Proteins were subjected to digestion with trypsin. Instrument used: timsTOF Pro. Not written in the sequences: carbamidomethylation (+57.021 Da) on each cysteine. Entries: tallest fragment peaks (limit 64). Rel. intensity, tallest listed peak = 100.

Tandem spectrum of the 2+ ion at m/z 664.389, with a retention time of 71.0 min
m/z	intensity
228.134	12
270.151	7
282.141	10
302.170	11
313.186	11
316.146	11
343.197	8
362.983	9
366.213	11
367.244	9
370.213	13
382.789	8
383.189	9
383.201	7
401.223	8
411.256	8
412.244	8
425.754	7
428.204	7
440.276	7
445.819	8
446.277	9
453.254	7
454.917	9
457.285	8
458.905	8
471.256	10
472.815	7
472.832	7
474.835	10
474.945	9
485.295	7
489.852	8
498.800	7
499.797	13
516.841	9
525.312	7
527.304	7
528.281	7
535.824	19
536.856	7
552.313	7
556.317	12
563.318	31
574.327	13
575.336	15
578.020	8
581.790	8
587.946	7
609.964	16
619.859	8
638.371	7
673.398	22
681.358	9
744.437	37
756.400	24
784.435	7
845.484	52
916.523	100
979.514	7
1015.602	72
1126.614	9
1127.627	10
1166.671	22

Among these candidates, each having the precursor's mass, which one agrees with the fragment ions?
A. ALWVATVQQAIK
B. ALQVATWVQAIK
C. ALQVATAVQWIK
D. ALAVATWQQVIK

ALQVATAVQWIK (C). Matched b and y ions per candidate: 0 for A, 5 for B, 8 for C and 0 for D.

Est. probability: 99%
Fragment assignments:
ion	m/z
y3	446.277
y4	574.327
y5	673.398
y6	744.437
y7	845.484
y8	916.523
y9	1015.602
b3	313.186
y10-NH3	1126.614
y10-H2O 2+	563.318
y11-H2O 2+	619.859
int. QV	228.134
int. VATA	343.197
y10-NH3 isotope	1127.627